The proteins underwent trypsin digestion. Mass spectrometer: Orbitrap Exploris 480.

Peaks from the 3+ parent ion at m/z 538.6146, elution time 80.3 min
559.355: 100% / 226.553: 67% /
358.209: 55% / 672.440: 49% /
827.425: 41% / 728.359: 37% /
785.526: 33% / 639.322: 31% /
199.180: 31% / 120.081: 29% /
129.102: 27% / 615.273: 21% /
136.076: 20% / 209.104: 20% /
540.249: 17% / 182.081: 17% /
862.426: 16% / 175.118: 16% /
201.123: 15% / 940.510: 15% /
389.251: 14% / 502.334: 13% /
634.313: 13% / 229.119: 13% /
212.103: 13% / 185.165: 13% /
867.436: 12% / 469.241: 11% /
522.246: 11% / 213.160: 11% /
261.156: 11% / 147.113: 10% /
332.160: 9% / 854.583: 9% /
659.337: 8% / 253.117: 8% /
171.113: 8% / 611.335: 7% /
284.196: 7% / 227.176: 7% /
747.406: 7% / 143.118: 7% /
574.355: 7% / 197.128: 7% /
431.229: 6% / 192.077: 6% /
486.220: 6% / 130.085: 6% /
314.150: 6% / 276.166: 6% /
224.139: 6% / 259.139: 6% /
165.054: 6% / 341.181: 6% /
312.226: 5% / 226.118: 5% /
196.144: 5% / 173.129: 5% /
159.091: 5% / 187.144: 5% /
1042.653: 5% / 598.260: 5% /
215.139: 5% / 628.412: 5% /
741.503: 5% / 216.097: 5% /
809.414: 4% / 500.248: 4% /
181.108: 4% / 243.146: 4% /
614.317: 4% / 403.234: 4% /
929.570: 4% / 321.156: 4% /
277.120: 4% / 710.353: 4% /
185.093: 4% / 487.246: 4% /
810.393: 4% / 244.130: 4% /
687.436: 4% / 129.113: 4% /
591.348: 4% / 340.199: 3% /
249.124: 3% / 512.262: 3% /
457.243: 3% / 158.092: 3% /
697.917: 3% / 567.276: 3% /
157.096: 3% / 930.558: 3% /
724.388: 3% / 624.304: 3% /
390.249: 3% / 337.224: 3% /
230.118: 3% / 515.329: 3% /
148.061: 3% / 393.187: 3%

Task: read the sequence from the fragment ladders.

A neutral mass of 1612.822 Da follows from the precursor at m/z 538.6146 with charge 3+.

y series from the C-terminal end, starting value H2O + H+ (19.018):
y1 147.113: +128.095 = K
y2 261.156: +114.043 = N
y3 358.209: +97.053 = P
y4 487.246: +129.037 = E
y5 634.313: +147.067 = F
y6 747.406: +113.093 = L/I
y7 862.426: +115.020 = D
Mass difference, last y ion to MH+: 751.40 = an unassigned stretch

Starting from a proton (1.007), the b series reads from the N-terminus:
b2 209.104: +208.097 = a mass that would fit A + H
b4 393.187: +184.083 = a mass that would fit P + S
b5 540.249: +147.062 = F
b6 639.322: +99.073 = V
b8 867.436: +228.114 = a mass that would fit D + L/I, or E + V

Between the cleavages of b 639.322 and y 862.426, by the precursor mass: 113.09 = L/I

Combined: <gap 208.097><gap 184.083>FVLDLFEPNK. These steps give only the mass of each gap. L stands for leucine or isoleucine, which have the same mass.

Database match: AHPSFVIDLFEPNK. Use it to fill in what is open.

AH accounts for the 208.097 gap (calc. 208.096).
PS accounts for the 184.083 gap (calc. 184.085).
Calculated mass 1612.825 Da; observed 1612.822 Da.

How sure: secure
Annotation:
- immonium F, 120.081
- y1-H2O, 129.102
- y1-NH3, 130.085
- y1, 147.113
- a2, 181.108
- b2, 209.104
- y2-H2O, 243.146
- y4^2+, 244.130
- y2, 261.156
- PSF-H2O internal, 314.150
- PSF internal, 332.160
- y3-H2O, 340.199
- y3-NH3, 341.181
- y3, 358.209
- b4, 393.187
- PSFV internal, 431.229
- y4-H2O, 469.241
- y4, 487.246
- a5, 512.262
- b5-H2O, 522.246
- b5, 540.249
- y10^2+, 611.335
- y5, 634.313
- b6, 639.322
- PSFVID internal, 659.337
- y6, 747.406
- y7, 862.426
- b8, 867.436